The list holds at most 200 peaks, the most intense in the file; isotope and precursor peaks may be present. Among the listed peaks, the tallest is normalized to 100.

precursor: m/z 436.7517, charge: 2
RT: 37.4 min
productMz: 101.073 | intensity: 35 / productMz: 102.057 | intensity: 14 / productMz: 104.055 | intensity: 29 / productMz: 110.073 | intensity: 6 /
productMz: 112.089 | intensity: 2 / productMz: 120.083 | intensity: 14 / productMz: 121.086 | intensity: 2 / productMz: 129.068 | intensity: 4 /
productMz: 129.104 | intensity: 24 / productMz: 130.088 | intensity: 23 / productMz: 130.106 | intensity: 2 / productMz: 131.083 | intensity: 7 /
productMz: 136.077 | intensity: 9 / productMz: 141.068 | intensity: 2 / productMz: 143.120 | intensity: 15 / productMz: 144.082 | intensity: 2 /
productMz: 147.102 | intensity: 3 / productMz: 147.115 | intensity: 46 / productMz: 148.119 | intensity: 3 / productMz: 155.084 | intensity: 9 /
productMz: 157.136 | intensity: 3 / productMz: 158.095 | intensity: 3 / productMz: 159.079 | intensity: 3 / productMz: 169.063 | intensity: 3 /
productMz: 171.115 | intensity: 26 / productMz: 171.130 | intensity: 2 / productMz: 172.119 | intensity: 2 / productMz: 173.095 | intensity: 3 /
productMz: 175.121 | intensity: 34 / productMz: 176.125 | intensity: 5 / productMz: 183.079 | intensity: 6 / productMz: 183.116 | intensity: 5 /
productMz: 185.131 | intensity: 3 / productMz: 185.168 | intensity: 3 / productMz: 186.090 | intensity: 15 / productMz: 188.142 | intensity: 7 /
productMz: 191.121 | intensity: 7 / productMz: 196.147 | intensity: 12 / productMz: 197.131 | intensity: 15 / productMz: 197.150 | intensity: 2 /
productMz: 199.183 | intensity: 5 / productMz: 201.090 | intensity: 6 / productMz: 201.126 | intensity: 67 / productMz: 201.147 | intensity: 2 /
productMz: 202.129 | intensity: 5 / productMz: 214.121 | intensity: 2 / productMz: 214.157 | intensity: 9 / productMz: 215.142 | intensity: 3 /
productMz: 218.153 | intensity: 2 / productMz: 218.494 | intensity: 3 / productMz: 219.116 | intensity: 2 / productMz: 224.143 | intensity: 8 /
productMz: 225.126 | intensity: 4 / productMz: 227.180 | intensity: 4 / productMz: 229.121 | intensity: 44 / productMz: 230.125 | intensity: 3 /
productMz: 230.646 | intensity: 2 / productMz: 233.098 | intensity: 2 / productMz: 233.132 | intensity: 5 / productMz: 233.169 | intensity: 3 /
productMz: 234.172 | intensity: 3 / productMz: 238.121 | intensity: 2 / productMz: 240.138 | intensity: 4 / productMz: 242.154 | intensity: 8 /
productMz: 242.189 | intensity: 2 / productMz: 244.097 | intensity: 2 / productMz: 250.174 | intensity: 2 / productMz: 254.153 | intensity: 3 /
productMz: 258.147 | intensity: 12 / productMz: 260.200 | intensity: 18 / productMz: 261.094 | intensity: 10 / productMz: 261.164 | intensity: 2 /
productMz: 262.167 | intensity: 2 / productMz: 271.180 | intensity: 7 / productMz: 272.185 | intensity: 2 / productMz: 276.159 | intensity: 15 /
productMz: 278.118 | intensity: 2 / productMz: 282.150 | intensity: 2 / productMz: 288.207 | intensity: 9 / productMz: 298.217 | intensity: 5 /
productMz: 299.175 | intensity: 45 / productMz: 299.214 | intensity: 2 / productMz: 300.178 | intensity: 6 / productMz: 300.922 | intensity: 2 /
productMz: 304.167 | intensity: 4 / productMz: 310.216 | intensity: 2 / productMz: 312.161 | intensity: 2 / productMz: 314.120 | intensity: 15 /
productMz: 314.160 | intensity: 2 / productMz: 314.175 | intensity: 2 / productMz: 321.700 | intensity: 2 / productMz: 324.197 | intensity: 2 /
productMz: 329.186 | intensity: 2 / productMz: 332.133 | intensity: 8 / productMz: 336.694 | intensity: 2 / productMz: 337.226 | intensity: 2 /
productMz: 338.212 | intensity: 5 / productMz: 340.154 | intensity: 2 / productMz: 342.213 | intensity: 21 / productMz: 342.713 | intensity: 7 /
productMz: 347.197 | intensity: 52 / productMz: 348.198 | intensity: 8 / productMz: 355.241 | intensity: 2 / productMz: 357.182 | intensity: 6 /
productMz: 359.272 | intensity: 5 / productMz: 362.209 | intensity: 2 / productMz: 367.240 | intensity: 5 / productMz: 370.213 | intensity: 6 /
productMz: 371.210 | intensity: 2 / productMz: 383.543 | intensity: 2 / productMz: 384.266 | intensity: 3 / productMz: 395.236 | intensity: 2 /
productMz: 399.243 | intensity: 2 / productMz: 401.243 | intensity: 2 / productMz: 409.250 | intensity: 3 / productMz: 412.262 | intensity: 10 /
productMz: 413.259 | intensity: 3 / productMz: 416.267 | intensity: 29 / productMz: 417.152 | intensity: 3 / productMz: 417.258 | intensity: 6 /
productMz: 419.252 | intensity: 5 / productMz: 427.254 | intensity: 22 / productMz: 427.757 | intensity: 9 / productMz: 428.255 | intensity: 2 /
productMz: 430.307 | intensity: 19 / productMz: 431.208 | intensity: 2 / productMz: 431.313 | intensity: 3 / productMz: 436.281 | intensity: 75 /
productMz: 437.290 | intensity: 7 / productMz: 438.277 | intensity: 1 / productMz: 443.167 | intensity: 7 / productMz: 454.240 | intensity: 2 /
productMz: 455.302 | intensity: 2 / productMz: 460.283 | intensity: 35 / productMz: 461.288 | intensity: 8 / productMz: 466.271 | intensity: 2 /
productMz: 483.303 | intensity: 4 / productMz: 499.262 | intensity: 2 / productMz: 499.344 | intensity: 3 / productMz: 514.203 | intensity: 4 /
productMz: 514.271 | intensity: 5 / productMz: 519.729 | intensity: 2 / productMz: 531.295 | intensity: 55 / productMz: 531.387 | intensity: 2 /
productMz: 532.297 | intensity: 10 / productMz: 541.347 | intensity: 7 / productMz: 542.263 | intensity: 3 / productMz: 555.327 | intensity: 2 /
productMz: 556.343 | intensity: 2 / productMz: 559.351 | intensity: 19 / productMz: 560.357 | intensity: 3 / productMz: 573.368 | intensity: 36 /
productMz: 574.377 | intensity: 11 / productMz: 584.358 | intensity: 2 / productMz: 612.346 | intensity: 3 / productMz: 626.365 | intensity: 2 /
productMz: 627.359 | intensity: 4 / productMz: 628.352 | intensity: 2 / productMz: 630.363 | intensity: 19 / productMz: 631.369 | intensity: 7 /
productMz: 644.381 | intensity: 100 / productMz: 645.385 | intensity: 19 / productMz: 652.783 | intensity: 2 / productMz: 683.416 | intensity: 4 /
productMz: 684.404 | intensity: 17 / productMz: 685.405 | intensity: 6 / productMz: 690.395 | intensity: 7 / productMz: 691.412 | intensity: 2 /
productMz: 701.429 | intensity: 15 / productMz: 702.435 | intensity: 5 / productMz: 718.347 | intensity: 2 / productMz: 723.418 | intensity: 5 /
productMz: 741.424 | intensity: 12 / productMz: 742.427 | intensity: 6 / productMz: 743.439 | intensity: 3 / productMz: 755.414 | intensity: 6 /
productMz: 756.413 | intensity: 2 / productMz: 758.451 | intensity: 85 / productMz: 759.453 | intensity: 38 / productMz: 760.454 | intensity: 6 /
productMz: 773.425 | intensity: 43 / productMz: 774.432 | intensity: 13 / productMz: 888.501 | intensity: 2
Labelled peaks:
- y1 +R, 175.121
- y2 +I, 288.207
- y3 +Q, 416.267
- y4 +D, 531.295
- y5 +I, 644.381
- y6 +E, 773.425
- b2 +VE, 229.121
- y1-NH3, 158.095
- y2-NH3, 271.180
- y3-NH3, 399.243
- y4-NH3, 514.271
- y5-H2O, 626.365
- y5-NH3, 627.359
- y6-H2O, 755.414
- b3-H2O, 324.197
- a2, 201.126
- int(IDQ), 357.182
- immonium Q, 101.073
- immonium E, 102.057
- immonium R-NH3, 112.089
- y1 iso1, 176.125
- a2 iso1, 202.129
- b2 iso1, 230.125
- y2-NH3 iso1, 272.185
- y4 iso1, 532.297
- y5 iso1, 645.385
- y6-H2O iso1, 756.413
- y6 iso1, 774.432
Sequence: VEIDQIR
Est. probability: 0.99
Runners-up: none
PTMs: none
Formula: C37H65N11O13
Error: +14.3 ppm
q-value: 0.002
Precursor neutral mass: 871.489 Da
Order not shown by the fragments: none
Further peaks fit a co-eluting peptide: LGQIIAEK (2+), giving y1 147.115, b2 171.115, y2 276.159, b3 299.175, y3 347.197, b4 412.262, y4 460.283, y5 573.368, y6 701.429, y7 758.451

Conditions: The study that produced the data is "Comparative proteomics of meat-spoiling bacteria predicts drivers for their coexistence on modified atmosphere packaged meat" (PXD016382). Sample details: material: bacterial cells; medium: meat simulation medium; time: exponential growth phase. The proteins had been digested by trypsin. The instrument was Q Exactive HF-X, and the fragmentation method was HCD.